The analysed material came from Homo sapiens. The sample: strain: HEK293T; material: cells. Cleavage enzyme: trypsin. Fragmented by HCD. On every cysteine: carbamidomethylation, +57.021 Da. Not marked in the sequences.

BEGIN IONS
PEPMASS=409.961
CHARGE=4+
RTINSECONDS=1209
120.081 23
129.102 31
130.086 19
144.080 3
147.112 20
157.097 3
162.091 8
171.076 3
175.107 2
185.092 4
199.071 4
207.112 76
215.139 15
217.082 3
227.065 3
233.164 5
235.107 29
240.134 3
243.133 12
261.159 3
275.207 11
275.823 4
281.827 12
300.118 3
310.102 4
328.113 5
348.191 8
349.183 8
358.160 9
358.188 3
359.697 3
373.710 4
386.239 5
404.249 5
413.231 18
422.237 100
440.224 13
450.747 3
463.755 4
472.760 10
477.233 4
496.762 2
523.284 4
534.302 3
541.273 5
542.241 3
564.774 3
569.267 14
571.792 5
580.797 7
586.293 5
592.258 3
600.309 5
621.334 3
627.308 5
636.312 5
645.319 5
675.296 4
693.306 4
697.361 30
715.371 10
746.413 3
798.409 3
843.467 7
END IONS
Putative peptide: SFLEDTTPARDEKK (99%)
PTMs: none
Elemental formula: C70H113N19O26
Intensity explained: 83%
Cleavages seen: 10 of 13
Protein match: Rab-like protein 6 (RABL6, Q3YEC7)
Neutral mass: 1635.815 Da
Order not shown by the fragments: S1-F2, A9-D11
Explained peaks: 422.237 y7++ | 207.112 a2 | 129.102 y1-H2O | 697.361 internal PARDEK | 235.107 b2 | 120.081 Imm-F | 147.112 y1 | 130.086 y1-NH3 | 413.231 y7-H2O++ | 215.139 internal LE-CO | 569.267 internal PARDE | 440.224 internal PARD | 243.133 internal LE | 281.827 y7+++ | 275.207 y2 | 472.760 y8++ | 358.160 internal LED | 348.191 b3 | 580.797 y10++ | 843.467 y7 | 636.312 y11-H2O++ | 645.319 y11++ | 404.249 y3 | 571.792 y10-H2O++ | 233.164 internal FL-CO | 386.239 y3-H2O | 477.233 b4 | 199.071 internal DT-H2O | 463.755 y8-H2O++ | 675.296 b6-H2O | 523.284 y9++ | 693.306 b6 | 373.710 y6++ | 746.413 y6 | 592.258 b5 | 217.082 internal DT | 261.159 internal FL